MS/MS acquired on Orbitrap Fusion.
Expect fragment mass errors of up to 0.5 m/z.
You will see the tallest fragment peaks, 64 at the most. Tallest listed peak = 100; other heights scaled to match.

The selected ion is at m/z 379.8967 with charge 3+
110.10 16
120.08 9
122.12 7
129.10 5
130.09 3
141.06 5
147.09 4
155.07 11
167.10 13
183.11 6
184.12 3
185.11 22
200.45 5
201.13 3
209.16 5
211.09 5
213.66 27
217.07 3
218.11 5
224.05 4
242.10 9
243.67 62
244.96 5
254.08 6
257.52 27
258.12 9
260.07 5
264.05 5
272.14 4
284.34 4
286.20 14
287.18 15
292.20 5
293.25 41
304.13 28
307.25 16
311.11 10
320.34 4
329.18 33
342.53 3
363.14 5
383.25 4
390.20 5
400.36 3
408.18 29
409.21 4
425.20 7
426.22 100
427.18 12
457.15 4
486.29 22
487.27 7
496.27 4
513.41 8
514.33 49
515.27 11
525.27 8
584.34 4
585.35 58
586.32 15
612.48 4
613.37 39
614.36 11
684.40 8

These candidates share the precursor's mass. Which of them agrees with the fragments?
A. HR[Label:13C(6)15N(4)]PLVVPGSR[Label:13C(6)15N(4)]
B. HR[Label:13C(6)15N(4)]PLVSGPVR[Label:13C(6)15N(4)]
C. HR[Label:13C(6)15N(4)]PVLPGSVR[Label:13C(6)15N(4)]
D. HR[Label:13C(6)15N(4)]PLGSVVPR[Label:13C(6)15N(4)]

A, namely HR[Label:13C(6)15N(4)]PLVVPGSR[Label:13C(6)15N(4)].

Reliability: very high, 99%
Ion assignments: y1 = 185.11 | y2 = 272.14 | y3 = 329.18 | y4 = 426.22 | y4^2 = 213.66 | y5 = 525.27 | b2 = 304.13 | b3^2 = 201.13 | b4 = 514.33 | b4^2 = 258.12 | b5 = 613.37 | b5^2 = 307.25 | y1-18 = 167.10 | y4-18 = 408.18 | b2-18 = 286.20 | b2-17 = 287.18 | b3-18 = 383.25 | b4-18 = 496.27 | a4 = 486.29 | imm(H) = 110.10 | y4+i = 427.18 | b4+i = 515.27 | b5+i = 614.36